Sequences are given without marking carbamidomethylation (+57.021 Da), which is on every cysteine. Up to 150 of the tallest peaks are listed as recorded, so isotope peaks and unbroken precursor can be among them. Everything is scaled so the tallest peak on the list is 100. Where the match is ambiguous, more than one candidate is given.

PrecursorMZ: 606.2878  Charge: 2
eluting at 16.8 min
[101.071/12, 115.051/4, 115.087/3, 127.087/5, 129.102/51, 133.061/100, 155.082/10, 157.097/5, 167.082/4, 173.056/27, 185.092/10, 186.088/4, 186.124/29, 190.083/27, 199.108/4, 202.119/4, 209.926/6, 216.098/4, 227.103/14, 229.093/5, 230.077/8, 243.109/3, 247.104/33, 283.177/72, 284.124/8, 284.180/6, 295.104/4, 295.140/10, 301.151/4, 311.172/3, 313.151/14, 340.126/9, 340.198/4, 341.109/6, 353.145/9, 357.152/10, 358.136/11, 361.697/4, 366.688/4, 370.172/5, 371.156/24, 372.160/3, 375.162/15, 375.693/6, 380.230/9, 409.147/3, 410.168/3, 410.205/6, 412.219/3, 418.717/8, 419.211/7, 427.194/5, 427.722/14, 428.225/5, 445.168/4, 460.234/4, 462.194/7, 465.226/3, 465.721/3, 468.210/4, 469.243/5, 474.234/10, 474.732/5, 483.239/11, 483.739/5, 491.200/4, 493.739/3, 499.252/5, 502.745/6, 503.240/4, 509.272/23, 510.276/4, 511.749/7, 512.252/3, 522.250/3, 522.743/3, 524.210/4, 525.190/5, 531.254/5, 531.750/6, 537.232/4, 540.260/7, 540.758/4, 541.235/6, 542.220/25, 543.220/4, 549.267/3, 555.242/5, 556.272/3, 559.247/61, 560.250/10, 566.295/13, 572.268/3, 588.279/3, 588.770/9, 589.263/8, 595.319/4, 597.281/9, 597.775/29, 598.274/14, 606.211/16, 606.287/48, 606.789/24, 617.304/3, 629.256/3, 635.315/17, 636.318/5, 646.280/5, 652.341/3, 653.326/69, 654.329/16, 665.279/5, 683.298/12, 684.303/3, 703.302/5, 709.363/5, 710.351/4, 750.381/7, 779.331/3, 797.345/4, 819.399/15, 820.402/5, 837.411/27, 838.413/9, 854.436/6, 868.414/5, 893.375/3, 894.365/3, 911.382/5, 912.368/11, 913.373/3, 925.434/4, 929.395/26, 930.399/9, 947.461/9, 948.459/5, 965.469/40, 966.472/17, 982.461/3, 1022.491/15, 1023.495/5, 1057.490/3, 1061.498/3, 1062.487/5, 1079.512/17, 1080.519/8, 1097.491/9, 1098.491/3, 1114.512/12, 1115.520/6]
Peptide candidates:
* PGKPEGSPSQGGN (prob. 99%)
Molecular formula: C49H78N16O20
Calculated mass: 1210.5578 Da
Mass error: +2.7 ppm
Bonds covered: 12 of 12
Precursor neutral mass: 1210.561 Da
Residues the ladder does not order: none
Assignments: y1 133.061 | y2 190.083 | y3 247.104 | y4 375.162 | y5 462.194 | y6 559.247 | y7 646.280 | y8 703.302 | y10 929.395 | y11 1057.490 | y12 1114.512 | b2 155.082 | b3 283.177 | b4 380.230 | b5 509.272 | b6 566.295 | b7 653.326 | b8 750.381 | b8^2 375.693 | b9 837.411 | b9^2 419.211 | b10 965.469 | b10^2 483.239 | b11 1022.491 | b11^2 511.749 | b12 1079.512 | b12^2 540.260 | y1-18 115.051 | y2-17 173.056 | y3-18 229.093 | y3-17 230.077 | y4-18 357.152 | y4-17 358.136 | y5-17 445.168 | y6-18 541.235 | y6-17 542.220 | y7-17 629.256 | y10-18 911.382 | y10-17 912.368 | y12-17 1097.491 | b6-17 549.267 | b7-18 635.315 | b8-18^2 366.688 | b9-18 819.399 | b9-18^2 410.205 | b10-18 947.461 | b10-18^2 474.234 | b11-18^2 502.745 | b11-17^2 503.240 | b12-18 1061.498 | b12-17 1062.487 | b12-18^2 531.254 | b12-17^2 531.750 | a2 127.087 | parent-18^2 597.281 | parent-17^2 597.775 | parent^2 606.287 | int(SP-28) 157.097 | int(SP-18) 167.082 | int(SP) 185.092 | int(QG) 186.088 | int(GK) 186.124 | int(PE-28) 199.108 | int(SQ) 216.098 | int(PE) 227.103 | int(QGG) 243.109 | int(PEG) 284.124 | int(PSQ-18) 295.140 | int(PSQ) 313.151 | int(PSQG) 370.172 | int(PEGS) 371.156 | int(GKPE) 412.219 | int(PSQGG) 427.194 | int(PEGSP) 468.210 | int(PEGSPS) 555.242 | imm. Q 101.071 | b3 isotope 284.180 | int(PEGS) isotope 372.160 | b10-18^2 isotope 474.732 | b10^2 isotope 483.739 | b5 isotope 510.276 | b11^2 isotope 512.252 | b12^2 isotope 540.758 | y6-17 isotope 543.220 | y6 isotope 560.250 | parent-17^2 isotope 598.274 | parent^2 isotope 606.789 | b7-18 isotope 636.318 | b7 isotope 654.329 | b9-18 isotope 820.402 | b9 isotope 838.413 | y10-17 isotope 913.373 | y10 isotope 930.399 | b10-18 isotope 948.459 | b10 isotope 966.472 | b11 isotope 1023.495 | b12 isotope 1080.519 | y12-17 isotope 1098.491 | y12 isotope 1115.520

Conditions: The sample analysed here came from Homo sapiens. Sample conditions: material: stimulated saliva; extract: LysC and trypsin digest; method: nano-LC C18 reversed phase, Q Exactive HF, top12 DDA HCD. Which fragmentation method? HCD.